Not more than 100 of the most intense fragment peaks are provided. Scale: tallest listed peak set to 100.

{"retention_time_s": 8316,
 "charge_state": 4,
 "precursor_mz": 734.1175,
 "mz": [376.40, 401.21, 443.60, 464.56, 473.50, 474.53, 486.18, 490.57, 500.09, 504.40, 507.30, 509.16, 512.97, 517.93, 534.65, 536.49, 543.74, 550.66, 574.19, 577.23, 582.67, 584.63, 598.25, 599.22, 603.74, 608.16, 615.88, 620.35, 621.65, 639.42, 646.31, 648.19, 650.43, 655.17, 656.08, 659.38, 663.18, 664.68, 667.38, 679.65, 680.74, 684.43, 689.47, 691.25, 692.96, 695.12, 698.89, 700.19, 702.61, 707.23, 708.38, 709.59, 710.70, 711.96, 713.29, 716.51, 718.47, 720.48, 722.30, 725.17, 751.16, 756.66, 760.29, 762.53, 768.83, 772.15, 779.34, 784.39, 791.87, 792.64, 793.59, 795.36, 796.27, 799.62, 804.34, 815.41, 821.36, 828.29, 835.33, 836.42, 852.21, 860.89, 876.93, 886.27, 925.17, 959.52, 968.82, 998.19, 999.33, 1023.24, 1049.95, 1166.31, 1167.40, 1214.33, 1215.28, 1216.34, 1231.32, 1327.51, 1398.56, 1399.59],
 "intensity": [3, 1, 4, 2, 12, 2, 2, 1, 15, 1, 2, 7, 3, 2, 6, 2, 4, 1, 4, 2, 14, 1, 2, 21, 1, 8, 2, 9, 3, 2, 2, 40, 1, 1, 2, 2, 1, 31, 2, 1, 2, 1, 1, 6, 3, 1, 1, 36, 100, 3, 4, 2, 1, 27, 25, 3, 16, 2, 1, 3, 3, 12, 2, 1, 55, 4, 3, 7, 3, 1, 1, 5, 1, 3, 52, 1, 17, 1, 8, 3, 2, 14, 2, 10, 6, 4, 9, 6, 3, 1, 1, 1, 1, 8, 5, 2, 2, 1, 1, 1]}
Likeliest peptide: [TMT6plex]-NYISQYSEIAIQMM[Oxidation]MHM[Oxidation]QPK[TMT6plex] [low, 50%]; or [TMT6plex]-NYISQYSEIAIQM[Oxidation]MMHM[Oxidation]QPK[TMT6plex] [very low, 20%]; or [TMT6plex]-NYISQYSEIAIQMM[Oxidation]M[Oxidation]HMQPK[TMT6plex] [very low, 15%]; or [TMT6plex]-NYISQYSEIAIQM[Oxidation]MM[Oxidation]HMQPK[TMT6plex] [very low, 5%]
Organism: Homo sapiens
Fragment annotation under the best match:
| m/z | ion |
|---|---|
| 376.40 | y_1 |
| 473.50 | y_2 |
| 474.53 | y_2 isotope |
| 507.30 | b_2 |
| 582.67 | y_7 2+ |
| 620.35 | b_3 |
| 648.19 | y_8 2+ |
| 664.68 | b_9 2+ |
| 700.19 | b_10 2+ |
| 707.23 | b_4 |
| 711.96 | y_9 2+ |
| 756.66 | b_11 2+ |
| 768.83 | y_10 2+ |
| 772.15 | y_17 3+ |
| 804.34 | y_11 2+ |
| 835.33 | b_5 |
| 836.42 | b_5 isotope |
| 860.89 | y_12 2+ |
| 886.27 | b_13 2+ |
| 925.17 | y_13 2+ |
| 968.82 | y_14 2+ |

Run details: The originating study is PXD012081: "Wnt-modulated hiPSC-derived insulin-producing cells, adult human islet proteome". The sample was obtained from Homo sapiens. The sample: run type: fraction series; material: hiPSC-derived pancreatic endocrine cells and adult pancreatic islets (mixed in TMT pool); extract: basic pH reversed-phase peptide fraction. Proteolytic enzyme: trypsin. Instrument: Orbitrap Fusion; fragmentation: CID. Fragment masses are of low resolution, good to about 0.5 m/z.